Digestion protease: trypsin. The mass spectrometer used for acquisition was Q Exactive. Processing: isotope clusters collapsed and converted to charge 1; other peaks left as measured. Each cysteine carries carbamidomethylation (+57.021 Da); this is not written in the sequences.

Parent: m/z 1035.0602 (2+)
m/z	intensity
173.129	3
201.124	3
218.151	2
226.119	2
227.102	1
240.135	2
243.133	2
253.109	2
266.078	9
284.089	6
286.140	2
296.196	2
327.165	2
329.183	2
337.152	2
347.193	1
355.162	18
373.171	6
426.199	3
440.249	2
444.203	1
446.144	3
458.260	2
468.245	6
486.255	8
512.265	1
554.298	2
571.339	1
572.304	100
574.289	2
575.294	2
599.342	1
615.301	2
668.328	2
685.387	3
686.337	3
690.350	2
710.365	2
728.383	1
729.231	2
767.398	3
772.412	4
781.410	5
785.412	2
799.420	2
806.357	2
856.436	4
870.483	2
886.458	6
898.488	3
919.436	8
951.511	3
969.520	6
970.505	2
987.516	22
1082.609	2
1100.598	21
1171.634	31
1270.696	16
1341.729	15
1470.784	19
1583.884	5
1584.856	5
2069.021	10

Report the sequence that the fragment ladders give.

With a charge of 2+, the precursor at m/z 1035.0602 amounts to 2068.106 Da as a neutral molecule.

Beginning at water plus a proton (19.018), read the y ions from the C-terminus:
y2 218.151: +199.133 = a gap that fits A + K (order open)
y3 347.193: +129.042 = E
y5 572.304: +225.111 = a gap that fits P + Q (order open)
y6 685.387: +113.083 = L/I
y7 772.412: +87.025 = S
y8 886.458: +114.046 = N
y9 987.516: +101.058 = T
y10 1100.598: +113.082 = L/I
y11 1171.634: +71.036 = A
y12 1270.696: +99.062 = V
y13 1341.729: +71.033 = A
y14 1470.784: +129.055 = E
y15 1583.884: +113.100 = L/I
MH+ minus the last y ion: 485.23 = unidentified residues

Start at 1.007 (a proton) and follow the b series from the N-terminus:
b(n) 286.140: +285.133 = a gap that fits E + R, or V + W (order open)
b(n) 373.171: +87.031 = S
b(n) 486.255: +113.084 = L/I
b(n) 599.342: +113.087 = L/I
b(n) 728.383: +129.041 = E
b(n) 799.420: +71.037 = A
b(n) 898.488: +99.068 = V
b(n) 969.520: +71.032 = A
b(n) 1082.609: +113.089 = L/I

Combined: [285.133 Da]SLLEAVALTNSL[225.111 Da]E[199.133 Da]. These steps give only the mass of each gap. Read L as L or I.

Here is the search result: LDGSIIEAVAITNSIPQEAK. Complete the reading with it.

The gap of 285.133 is LDG, calculated 285.132.
The gap of 225.111 is PQ, calculated 225.111.
The gap of 199.133 is AK, calculated 199.132.
Total: 2068.105 Da calculated, 2068.106 Da from the precursor.

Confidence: confident, 99%
Peaks accounted for: [(201.124, "a2"), (218.151, "y2"), (226.119, "internal PQ"), (243.133, "internal IE"), (286.140, "b3"), (329.183, "y3-H2O"), (347.193, "y3"), (355.162, "b4-H2O"), (373.171, "b4"), (426.199, "internal PQEA"), (458.260, "a5"), (468.245, "b5-H2O"), (486.255, "b5"), (554.298, "y5-H2O"), (572.304, "y5"), (599.342, "b6"), (685.387, "y6"), (710.365, "b7-H2O"), (728.383, "b7"), (772.412, "y7"), (781.410, "b8-H2O"), (799.420, "b8"), (886.458, "y8"), (898.488, "b9"), (951.511, "b10-H2O"), (969.520, "b10"), (987.516, "y9"), (1082.609, "b11"), (1100.598, "y10"), (1171.634, "y11"), (1270.696, "y12"), (1341.729, "y13"), (1470.784, "y14"), (1583.884, "y15")]